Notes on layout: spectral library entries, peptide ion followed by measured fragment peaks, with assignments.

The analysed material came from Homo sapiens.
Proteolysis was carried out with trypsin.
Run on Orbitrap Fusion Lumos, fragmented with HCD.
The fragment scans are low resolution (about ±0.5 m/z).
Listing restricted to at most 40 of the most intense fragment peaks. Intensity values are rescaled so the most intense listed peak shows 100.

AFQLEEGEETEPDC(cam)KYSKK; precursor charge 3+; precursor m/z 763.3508
187.1[36]
191.1[100] (a(2))
192.1[15]
197.1[31]
213.0[22]
214.1[29]
215.1[20]
219.1[52] (b(2))
231.1[22]
241.0[26]
242.1[20]
243.1[22]
259.1[24]
276.1[29]
289.1[14]
298.1[28]
316.1[25]
342.1[14]
347.1[31] (b(3))
354.1[22]
362.3[25] (y(3))
373.1[17]
399.1[14]
501.2[44]
513.2[25] (y(8)(2+))
525.3[23] (y(4))
657.2[15]
664.2[19]
751.3[14]
786.3[15] (y(13)(2+))
813.4[43] (y(6))
850.4[13] (y(14)(2+))
1025.5[100] (y(8))
1026.4[74] (y(8)+i)
1027.5[29]
1136.4[13]
1154.5[24] (y(9))
1255.5[21] (y(10))
1256.6[22]
1384.6[19] (y(11))
Confidence: high, 99%

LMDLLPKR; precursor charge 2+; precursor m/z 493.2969
104.0[15] (immonium M)
110.0[18]
120.0[27]
129.1[34]
130.1[20]
136.0[21]
143.1[8]
157.0[11]
158.9[10]
169.1[100]
170.0[10]
173.1[12]
175.1[52] (y(1))
185.1[30]
187.1[9]
197.1[9]
201.1[21]
213.2[14]
217.2[53] (a(2))
223.1[16]
226.1[18]
229.0[10]
245.1[12] (b(2))
247.1[14]
303.2[9] (y(2))
360.1[33] (b(3))
361.1[10] (b(3)+i)
383.2[26] (y(3)-NH3)
400.3[50] (y(3))
446.2[8]
513.3[25] (y(4))
514.4[11] (y(4)+i)
626.4[39] (y(5))
627.4[13] (y(5)+i)
642.3[17]
741.4[71] (y(6))
742.4[29] (y(6)+i)
773.3[11]
872.5[29] (y(7))
873.5[11] (y(7)+i)
Confidence: high, 99%